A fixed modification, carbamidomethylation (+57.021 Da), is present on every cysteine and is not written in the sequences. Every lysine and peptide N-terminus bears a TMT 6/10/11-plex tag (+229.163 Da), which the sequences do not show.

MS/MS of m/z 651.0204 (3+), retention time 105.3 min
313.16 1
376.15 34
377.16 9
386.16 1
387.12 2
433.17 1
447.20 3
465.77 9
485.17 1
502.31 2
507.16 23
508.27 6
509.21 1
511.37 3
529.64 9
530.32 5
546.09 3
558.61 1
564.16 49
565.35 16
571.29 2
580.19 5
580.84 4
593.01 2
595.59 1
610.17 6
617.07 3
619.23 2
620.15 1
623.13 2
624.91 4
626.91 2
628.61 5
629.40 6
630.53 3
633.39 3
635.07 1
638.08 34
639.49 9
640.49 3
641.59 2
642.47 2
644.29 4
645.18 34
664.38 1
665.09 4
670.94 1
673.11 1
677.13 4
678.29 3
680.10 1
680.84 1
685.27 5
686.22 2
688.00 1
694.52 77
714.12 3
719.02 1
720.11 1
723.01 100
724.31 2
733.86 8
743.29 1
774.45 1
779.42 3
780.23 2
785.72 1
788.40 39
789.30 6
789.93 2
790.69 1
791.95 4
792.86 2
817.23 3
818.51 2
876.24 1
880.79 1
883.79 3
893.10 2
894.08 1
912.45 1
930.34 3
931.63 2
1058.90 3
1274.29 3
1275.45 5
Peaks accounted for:
| m/z | ion |
|---|---|
| 376.15 | y(1)+ |
| 507.16 | y(2)+ |
| 564.16 | y(3)+ |
| 447.20 | y(6)++ |
| 511.37 | y(7)++ |
| 817.23 | b(5)+ |
| 930.34 | b(6)+ |
| 465.77 | b(6)++ |
| 529.64 | b(7)++ |
| 580.19 | b(8)++ |
| 638.08 | b(9)++ |
| 694.52 | b(10)++ |
| 723.01 | b(11)++ |
| 788.40 | b(12)++ |
| 685.27 | b(10)-H2O++ |
| 779.42 | b(12)-H2O++ |
| 645.18 | precursor-H2O+++ |
| 377.16 | y(1)+ isotope |
| 508.27 | y(2)+ isotope |
| 565.35 | y(3)+ isotope |
Call: LTDEELQTDLGMK
Chance of being right: 99%
Lower-ranked matches: none
Bonds covered: 8 of 12
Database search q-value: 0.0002
Protein: NAD(+) hydrolase SARM1 (Sarm1, Q6PDS3)

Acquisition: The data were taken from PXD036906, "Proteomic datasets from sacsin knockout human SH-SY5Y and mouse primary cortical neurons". The sample derives from Mus musculus. Proteins were subjected to digestion with trypsin. MS2 fragmentation method: CID. Low-resolution MS/MS; allow 0.5 m/z on fragment masses.